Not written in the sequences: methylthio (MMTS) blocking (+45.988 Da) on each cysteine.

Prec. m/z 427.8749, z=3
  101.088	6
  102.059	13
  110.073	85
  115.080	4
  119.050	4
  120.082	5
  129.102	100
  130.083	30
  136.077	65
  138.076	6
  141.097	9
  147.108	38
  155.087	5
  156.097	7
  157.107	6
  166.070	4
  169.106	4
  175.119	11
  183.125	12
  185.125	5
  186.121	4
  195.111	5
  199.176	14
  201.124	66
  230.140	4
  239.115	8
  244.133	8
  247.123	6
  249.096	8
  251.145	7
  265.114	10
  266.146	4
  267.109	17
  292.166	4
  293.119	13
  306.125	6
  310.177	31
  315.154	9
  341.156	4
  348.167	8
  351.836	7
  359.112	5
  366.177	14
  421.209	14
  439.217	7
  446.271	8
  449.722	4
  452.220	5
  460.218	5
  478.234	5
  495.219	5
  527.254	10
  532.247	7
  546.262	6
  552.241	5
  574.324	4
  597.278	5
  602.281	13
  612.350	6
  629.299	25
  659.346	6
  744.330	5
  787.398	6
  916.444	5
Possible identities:
- DLHEGKYEYK (near certain)
Formula: C58H84N14O19
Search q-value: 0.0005
Stretches of unproven order: D1-L2, Y9-K10
Marked peaks: y2 310.177 | y3 439.217 | y4 602.281 | y6 787.398 | y7 916.444 | y8++ 527.254 | y8+++ 351.836 | b3 366.177 | b4 495.219 | b5 552.241 | y1-H2O 129.102 | y2-H2O 292.166 | y3-H2O 421.209 | y7-H2O++ 449.722 | b3-H2O 348.167 | a2 201.124 | HE-CO internal 239.115 | HE internal 267.109 | H immonium 110.073 | Y immonium 136.077

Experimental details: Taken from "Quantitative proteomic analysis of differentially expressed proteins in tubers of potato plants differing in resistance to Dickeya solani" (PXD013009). The sample was taken from Solanum tuberosum. The study compares tuber proteomes of potato cultivars and diploid Solanum hybrid clones that are highly resistant or susceptible to the soft-rot bacterium Dickeya solani. Tubers were wounded and inoculated with bacteria, mock-inoculated with water, or left intact, and sampled 8 hours later for label-free proteomics. Sample conditions: material: tuber tissue. Digestion: trypsin. Which instrument? Q Exactive.